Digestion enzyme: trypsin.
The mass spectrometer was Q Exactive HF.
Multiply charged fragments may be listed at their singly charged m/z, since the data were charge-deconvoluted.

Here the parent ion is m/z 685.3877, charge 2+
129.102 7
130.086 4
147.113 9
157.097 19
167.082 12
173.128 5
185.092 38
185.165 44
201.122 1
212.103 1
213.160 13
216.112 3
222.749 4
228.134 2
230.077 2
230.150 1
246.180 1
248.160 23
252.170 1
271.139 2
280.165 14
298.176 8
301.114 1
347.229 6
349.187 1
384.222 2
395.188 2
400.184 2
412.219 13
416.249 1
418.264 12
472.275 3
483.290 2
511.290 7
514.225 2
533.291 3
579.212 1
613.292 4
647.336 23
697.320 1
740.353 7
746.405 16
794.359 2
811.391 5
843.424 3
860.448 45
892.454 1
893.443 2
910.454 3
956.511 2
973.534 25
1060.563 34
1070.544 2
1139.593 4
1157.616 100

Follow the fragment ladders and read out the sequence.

Precursor neutral mass is 1368.761 Da (m/z 685.3877, charge state 2+).

Stepping through the y ions from the C-terminus, beginning from water plus a proton (19.018):
y1 147.113: +128.095 = K
y2 248.160: +101.047 = T
y3 347.229: +99.069 = V
y4 418.264: +71.035 = A
y5 533.291: +115.027 = D
y6 647.336: +114.045 = N
y7 746.405: +99.069 = V
y8 860.448: +114.043 = N
y9 973.534: +113.086 = L/I
y10 1060.563: +87.029 = S
y11 1157.616: +97.053 = P
Step from the final y ion to the whole peptide (MH+): 212.15 = tentatively L/I + V, order unknown

The steps fix (212.15 Da)PSLNVNDAVTK, where a mass stands for residues that they leave open. Each L may be isoleucine.

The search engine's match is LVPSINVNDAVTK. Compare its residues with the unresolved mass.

212.15 = LV (calculated 212.152)
The whole peptide comes to 1368.761 Da, against 1368.761 measured.

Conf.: almost certain, 99%
Identified fragments: 129.102: y1-H2O | 130.086: y1-NH3 | 147.113: y1 | 157.097: int(PS-CO) | 167.082: int(PS-H2O) | 173.128: int(SI-CO) | 185.092: int(PS) | 185.165: a2 | 201.122: int(SI) | 213.160: b2 | 228.134: int(IN) | 230.077: int(ND) | 230.150: y2-H2O | 248.160: y2 | 280.165: int(PSI-H2O) | 298.176: int(PSI) | 301.114: int(NDA) | 347.229: y3 | 400.184: int(VNDA) | 412.219: int(PSIN) | 418.264: y4 | 511.290: int(PSINV) | 533.291: y5 | 647.336: y6 | 746.405: y7 | 843.424: y8-NH3 | 860.448: y8 | 956.511: y9-NH3 | 973.534: y9 | 1060.563: y10 | 1157.616: y11